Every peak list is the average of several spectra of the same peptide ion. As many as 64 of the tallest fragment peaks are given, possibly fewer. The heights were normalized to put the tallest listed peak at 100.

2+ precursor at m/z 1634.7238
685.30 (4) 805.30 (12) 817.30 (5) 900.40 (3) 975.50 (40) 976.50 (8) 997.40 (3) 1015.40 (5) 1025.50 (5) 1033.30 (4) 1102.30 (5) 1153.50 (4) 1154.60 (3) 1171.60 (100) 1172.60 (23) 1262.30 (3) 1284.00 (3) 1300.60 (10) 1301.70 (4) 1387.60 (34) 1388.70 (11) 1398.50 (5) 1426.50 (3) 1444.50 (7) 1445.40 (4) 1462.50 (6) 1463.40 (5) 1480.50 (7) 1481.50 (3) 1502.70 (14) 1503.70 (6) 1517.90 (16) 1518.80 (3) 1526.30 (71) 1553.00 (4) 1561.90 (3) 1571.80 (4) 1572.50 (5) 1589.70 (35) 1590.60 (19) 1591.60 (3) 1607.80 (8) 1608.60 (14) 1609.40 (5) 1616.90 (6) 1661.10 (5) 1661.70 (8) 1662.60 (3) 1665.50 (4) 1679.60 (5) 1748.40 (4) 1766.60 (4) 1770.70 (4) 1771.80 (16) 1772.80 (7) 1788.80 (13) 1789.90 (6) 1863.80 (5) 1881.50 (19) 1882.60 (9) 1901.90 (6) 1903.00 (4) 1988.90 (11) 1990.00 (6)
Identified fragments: 805.30 y7, 975.50 y9 +GL, 1171.60 y11 +PV, 1300.60 y12 +E, 1387.60 y13 +S, 1502.70 y14 +D, 1589.70 y15 +S, 1788.80 y17 +QA, 1901.90 y18 +L, 1988.90 y19 +S, 1526.30 y28^2, 1033.30 b9, 1480.50 b13, 1608.60 b14 +Q, 1679.60 b15 +A, 1766.60 b16 +S, 1881.50 b17 +D, 1153.50 y11-18, 1571.80 y15-18, 1770.70 y17-18, 1771.80 y17-17, 1517.90 y28-18^2, 685.30 b6-18, 1015.40 b9-18, 1102.30 b10-18, 1262.30 b11-18, 1462.50 b13-18, 1661.70 b15-18, 976.50 y9 iso1, 1172.60 y11 iso1, 1301.70 y12 iso1, 1388.70 y13 iso1, 1481.50 b13 iso1, 1503.70 y14 iso1, 1609.40 b14 iso1, 1772.80 y17-17 iso1, 1789.90 y17 iso1, 1882.60 b17 iso1, 1903.00 y18 iso1, 1990.00 y19 iso1
Best candidate: ESPC(+57.02)TQSQDSC(+57.02)SLQASDSEPVGLC(+57.02)QGSLIK (confidence 99%)
PTMs: carbamidomethylation on C4, carbamidomethylation on C11 and carbamidomethylation on C24 | Molecular formula: C130H214N38O54S3 | Share of listed intensity explained: 83% | Bond coverage: 13 of 29 | From protein: Fetuin-B (Fetub, Q9QX79) | Taxon: Rattus norvegicus | Order taken from the database: E1-S2, P3-D9, S10-C11, P20-V21, G22-L23, C24-K30

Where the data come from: Species: Rattus norvegicus. Precursors were fragmented using CID. Expect fragment mass errors of up to 0.5 m/z.